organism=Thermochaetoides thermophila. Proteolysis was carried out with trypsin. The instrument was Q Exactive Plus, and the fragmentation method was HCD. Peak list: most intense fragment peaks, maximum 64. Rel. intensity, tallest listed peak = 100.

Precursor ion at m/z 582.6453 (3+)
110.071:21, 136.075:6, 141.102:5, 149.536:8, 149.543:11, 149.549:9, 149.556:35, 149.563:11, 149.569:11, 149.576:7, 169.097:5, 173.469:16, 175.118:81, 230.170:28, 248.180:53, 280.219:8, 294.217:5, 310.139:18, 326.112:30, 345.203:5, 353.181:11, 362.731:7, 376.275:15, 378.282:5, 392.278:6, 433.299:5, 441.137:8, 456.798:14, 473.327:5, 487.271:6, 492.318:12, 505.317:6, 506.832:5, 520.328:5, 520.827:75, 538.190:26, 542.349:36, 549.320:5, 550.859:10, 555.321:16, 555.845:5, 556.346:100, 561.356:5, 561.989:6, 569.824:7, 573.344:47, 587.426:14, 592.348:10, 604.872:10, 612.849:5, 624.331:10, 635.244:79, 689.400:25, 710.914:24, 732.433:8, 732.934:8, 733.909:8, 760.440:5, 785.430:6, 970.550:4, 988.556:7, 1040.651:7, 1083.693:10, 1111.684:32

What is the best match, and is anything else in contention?
[+229.1629]-K[+229.1629]PVEAGAPPDC[+47.9847]R
Probability correct: 90%

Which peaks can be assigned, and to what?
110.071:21 n/a, 136.075:6 n/a, 141.102:5 internal AP-CO, 149.536:8 n/a, 149.543:11 n/a, 149.549:9 n/a, 149.556:35 n/a, 149.563:11 n/a, 149.569:11 n/a, 149.576:7 n/a, 169.097:5 internal AP, 173.469:16 n/a, 175.118:81 y1+, 230.170:28 intact tag, 248.180:53 n/a, 280.219:8 n/a, 294.217:5 b1++, 310.139:18 internal PPD, 326.112:30 y2+, 345.203:5 n/a, 353.181:11 n/a, 362.731:7 n/a, 376.275:15 n/a, 378.282:5 n/a, 392.278:6 b3++, 433.299:5 n/a, 441.137:8 y3+, 456.798:14 b4++, 473.327:5 n/a, 487.271:6 n/a, 492.318:12 b5++, 505.317:6 n/a, 506.832:5 n/a, 520.328:5 n/a, 520.827:75 b6++, 538.190:26 y4+, 542.349:36 n/a, 549.320:5 n/a, 550.859:10 n/a, 555.321:16 n/a, 555.845:5 n/a, 556.346:100 b7++, 561.356:5 n/a, 561.989:6 n/a, 569.824:7 n/a, 573.344:47 n/a, 587.426:14 b1+, 592.348:10 n/a, 604.872:10 b8++, 612.849:5 n/a, 624.331:10 n/a, 635.244:79 y5+, 689.400:25 n/a, 710.914:24 b10++, 732.433:8 n/a, 732.934:8 n/a, 733.909:8 n/a, 760.440:5 n/a, 785.430:6 n/a, 970.550:4 n/a, 988.556:7 n/a, 1040.651:7 b6+, 1083.693:10 a7+, 1111.684:32 b7+